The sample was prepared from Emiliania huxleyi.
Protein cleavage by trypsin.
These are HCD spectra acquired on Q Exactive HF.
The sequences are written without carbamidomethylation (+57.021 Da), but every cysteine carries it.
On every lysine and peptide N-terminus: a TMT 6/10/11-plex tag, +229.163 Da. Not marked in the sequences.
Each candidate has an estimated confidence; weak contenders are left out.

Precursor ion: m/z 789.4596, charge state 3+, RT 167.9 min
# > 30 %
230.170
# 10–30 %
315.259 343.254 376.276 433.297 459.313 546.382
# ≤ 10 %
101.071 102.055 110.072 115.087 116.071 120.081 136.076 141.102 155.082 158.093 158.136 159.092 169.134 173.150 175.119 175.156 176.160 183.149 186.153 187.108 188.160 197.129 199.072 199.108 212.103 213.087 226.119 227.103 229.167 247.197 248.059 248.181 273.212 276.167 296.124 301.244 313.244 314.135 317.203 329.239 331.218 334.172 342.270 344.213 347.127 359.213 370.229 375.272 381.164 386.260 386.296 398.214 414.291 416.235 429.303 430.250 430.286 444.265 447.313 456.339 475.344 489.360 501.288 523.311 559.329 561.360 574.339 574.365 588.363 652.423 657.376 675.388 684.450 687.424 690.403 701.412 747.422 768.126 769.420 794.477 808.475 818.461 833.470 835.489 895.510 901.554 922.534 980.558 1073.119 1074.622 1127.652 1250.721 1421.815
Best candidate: IAFEGAKPETIIDM(ox)K 0.99
Modifications: oxidation on M14; Precursor error: +1.4 ppm; Explained intensity: 52%; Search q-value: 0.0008; Neutral mass: 2365.357 Da; Order not fixed by the main ion series: P8-E9, T10-I11, I12-D13
Labelled peaks: imm. E (102.055) | imm. F (120.081) | cleaved tag (230.170) | a1 (315.259) | b1 (343.254) | y1 (376.276) | a2 (386.296) | b2 (414.291) | y2-CH4SO (459.313) | y2 (523.311) | b3 (561.360) | y3-CH4SO (574.339) | b7++ (588.363) | y4-CH4SO (687.424) | b4 (690.403) | b9++ (701.412) | b5 (747.422) | p-CH4SO+++ (768.126) | b11++ (808.475) | b6 (818.461) | y6-CH4SO (901.554) | b13++ (922.534) | y8-CH4SO (1127.652)